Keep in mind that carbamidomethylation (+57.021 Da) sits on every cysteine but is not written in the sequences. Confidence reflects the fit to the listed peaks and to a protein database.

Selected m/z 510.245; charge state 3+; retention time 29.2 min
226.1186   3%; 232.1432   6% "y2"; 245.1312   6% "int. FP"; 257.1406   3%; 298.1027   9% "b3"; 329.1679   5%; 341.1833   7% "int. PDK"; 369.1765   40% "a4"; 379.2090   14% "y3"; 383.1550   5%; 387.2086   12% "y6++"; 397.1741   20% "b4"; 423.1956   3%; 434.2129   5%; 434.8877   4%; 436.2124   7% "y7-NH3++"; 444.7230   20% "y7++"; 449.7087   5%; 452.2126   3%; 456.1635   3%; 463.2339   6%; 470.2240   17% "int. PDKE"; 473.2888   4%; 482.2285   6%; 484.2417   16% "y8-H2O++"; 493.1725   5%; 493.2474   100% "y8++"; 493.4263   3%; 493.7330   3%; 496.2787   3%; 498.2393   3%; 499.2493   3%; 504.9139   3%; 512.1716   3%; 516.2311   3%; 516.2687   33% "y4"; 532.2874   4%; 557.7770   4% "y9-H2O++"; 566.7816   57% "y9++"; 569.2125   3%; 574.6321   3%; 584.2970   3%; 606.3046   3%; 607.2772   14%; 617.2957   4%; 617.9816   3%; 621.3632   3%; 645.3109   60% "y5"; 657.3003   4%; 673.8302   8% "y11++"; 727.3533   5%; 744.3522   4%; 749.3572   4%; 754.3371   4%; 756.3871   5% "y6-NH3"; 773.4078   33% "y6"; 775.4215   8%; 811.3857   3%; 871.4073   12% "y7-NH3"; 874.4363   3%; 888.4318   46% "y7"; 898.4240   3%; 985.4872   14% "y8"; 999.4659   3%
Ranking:
#1 (pyro)-QADVFPDKEHFGR (prob. 99%)
Modified residues: cyclisation to pyroglutamate on the N-terminus; Cleavages seen: 10 of 12; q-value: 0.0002

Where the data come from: Sample origin: Adineta vaga. Recorded for this sample: material: whole animal soluble protein extract. The enzyme used for digestion was trypsin. The instrument was timsTOF Pro.